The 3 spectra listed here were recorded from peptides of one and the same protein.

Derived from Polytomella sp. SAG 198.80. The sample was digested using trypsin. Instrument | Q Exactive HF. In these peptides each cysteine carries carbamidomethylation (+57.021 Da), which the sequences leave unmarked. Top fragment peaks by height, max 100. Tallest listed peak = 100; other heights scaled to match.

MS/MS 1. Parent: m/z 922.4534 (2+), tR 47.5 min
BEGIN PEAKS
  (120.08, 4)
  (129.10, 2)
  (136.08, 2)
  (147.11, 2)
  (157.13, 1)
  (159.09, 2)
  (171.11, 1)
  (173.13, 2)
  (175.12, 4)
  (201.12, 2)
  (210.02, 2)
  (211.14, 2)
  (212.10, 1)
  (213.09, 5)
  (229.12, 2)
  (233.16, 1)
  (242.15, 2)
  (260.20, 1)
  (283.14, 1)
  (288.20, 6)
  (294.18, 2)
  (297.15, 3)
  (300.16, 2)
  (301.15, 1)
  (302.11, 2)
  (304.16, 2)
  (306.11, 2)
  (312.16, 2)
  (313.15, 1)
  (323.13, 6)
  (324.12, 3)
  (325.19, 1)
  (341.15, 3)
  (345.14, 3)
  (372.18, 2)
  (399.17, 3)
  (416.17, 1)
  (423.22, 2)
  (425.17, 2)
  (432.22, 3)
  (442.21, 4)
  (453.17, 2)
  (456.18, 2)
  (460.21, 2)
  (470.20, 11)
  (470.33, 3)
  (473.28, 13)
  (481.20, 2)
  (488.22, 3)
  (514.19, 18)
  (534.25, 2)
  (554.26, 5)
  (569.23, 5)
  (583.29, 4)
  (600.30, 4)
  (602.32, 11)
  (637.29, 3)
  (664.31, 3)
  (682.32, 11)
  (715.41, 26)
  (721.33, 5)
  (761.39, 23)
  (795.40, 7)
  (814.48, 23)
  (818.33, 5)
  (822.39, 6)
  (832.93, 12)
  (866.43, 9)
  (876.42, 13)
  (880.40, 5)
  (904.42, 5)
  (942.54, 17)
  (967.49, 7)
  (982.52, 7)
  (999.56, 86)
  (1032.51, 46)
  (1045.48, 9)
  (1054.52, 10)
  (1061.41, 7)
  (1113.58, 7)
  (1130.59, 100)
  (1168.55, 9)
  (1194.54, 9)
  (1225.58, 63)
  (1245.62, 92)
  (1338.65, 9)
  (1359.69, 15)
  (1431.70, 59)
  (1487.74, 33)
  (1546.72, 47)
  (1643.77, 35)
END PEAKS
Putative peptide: VTPDWDMGQVLEGQLR
Posterior probability: 99%
Other possibilities: nothing close
Identified fragments: Imm-W = 159.09; a2 = 173.13; y1 = 175.12; b2 = 201.12; internal PD = 213.09; internal QL = 242.15; y2 = 288.20; internal LEG = 300.16; internal DW = 302.11; internal PDW = 399.17; y4 = 473.28; internal PDWD = 514.19; y5 = 602.32; y6 = 715.41; y7 = 814.48; y14 2+ = 822.39; y8 = 942.54; y9-NH3 = 982.52; y9 = 999.56; y10-NH3 = 1113.58; y10 = 1130.59; y11 = 1245.62; y12 = 1431.70; y13 = 1546.72; y14 = 1643.77

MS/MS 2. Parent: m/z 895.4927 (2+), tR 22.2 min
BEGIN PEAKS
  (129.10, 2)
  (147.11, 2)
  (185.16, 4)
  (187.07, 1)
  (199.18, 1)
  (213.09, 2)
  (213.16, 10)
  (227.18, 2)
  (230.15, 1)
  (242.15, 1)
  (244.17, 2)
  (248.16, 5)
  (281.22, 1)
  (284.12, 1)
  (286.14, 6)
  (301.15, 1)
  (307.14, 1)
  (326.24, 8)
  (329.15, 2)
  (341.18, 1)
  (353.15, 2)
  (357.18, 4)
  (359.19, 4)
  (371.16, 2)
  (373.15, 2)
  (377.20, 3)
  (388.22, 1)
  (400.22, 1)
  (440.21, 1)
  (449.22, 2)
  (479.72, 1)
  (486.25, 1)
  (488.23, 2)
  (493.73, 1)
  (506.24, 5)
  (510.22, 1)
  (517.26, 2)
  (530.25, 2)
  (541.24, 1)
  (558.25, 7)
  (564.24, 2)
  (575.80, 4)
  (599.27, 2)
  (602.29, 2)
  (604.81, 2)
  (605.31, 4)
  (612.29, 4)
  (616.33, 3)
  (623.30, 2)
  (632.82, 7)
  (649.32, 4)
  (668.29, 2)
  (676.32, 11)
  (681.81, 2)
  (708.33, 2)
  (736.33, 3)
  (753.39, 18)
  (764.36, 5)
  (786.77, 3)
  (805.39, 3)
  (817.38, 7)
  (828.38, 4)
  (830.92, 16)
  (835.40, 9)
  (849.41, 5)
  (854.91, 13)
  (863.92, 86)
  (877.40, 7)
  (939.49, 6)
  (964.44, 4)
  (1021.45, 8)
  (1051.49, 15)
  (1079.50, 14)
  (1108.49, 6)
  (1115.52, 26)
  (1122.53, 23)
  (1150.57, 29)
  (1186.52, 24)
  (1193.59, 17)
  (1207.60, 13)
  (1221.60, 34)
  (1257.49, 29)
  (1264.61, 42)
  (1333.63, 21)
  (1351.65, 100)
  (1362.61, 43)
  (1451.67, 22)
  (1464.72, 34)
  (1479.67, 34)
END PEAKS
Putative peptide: VIILSGGPNSVHVEGSPK
Posterior probability: 99%
Other possibilities: nothing close
Identified fragments: y1-H2O = 129.10; y1 = 147.11; a2 = 185.16; b2 = 213.16; y2 = 244.17; internal VEG = 286.14; internal NSV = 301.15; b3 = 326.24; internal EGSP = 371.16; y4 = 388.22; y5 = 517.26; y11 2+ = 575.80; y6 = 616.33; y13 2+ = 632.82; y14 2+ = 676.32; y7 = 753.39; y9 = 939.49; y11 = 1150.57; y12 = 1207.60; y13 = 1264.61; y14-H2O = 1333.63; y14 = 1351.65; y15 = 1464.72

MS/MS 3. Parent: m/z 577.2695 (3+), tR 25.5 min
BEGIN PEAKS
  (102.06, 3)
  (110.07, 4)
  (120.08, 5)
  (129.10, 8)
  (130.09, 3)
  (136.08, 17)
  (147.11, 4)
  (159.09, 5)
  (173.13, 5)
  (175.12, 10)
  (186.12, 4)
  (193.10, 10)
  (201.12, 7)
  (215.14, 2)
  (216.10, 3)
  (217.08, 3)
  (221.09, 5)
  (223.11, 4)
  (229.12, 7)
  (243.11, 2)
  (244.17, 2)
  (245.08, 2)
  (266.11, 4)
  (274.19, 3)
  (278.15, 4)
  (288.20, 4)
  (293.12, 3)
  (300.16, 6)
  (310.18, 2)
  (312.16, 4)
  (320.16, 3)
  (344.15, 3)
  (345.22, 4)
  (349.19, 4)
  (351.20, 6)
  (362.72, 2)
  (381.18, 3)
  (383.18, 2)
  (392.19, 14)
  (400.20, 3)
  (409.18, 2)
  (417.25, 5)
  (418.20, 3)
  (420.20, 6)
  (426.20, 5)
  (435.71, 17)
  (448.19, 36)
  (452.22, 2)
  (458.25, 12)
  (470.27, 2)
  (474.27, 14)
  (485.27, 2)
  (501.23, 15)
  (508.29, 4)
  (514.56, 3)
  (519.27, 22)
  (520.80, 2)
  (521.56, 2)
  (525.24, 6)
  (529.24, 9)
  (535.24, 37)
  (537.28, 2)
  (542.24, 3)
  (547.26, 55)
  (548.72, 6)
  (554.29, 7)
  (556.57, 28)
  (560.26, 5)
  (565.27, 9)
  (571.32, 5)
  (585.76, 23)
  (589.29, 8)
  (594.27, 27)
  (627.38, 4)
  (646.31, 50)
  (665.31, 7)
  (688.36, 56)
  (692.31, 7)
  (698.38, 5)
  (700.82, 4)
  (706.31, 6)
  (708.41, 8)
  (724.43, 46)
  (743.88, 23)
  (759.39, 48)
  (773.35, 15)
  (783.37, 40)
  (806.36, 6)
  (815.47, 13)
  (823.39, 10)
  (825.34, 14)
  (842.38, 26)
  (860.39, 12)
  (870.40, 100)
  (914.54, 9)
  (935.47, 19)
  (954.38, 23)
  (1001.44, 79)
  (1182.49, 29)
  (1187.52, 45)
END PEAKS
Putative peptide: ESINVWMSHGDEAVR
Posterior probability: 99%
Other possibilities: nothing close
Identified fragments: a1 = 102.06; Imm-H = 110.07; Imm-W = 159.09; internal SI-CO = 173.13; y1 = 175.12; internal SI = 201.12; b2 = 217.08; internal DE = 245.08; y2 = 274.19; internal EAV = 300.16; b3-H2O = 312.16; y3 = 345.22; y7 2+ = 392.19; internal NVW = 400.20; b4-H2O = 426.20; y8 2+ = 435.71; y4 = 474.27; y9 2+ = 501.23; y10-NH3 2+ = 585.76; y5 = 589.29; y10 2+ = 594.27; y6 = 646.31; y12-NH3 2+ = 692.31; y12 2+ = 700.82; y7 = 783.37; b7 = 860.39; y8 = 870.40; y9 = 1001.44; y10 = 1187.52

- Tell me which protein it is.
  GMP synthase [glutamine-hydrolyzing] (PPAR00522_LOCUS17703, A0A7S0YS74, Polytomella parva).

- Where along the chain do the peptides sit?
  VIILSGGPNSVHVEGSPK (51-68), ESINVWMSHGDEAVR (132-146), VTPDWDMGQVLEGQLR (201-216).

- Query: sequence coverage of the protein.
  Together they cover 49 out of 532 residues (9%).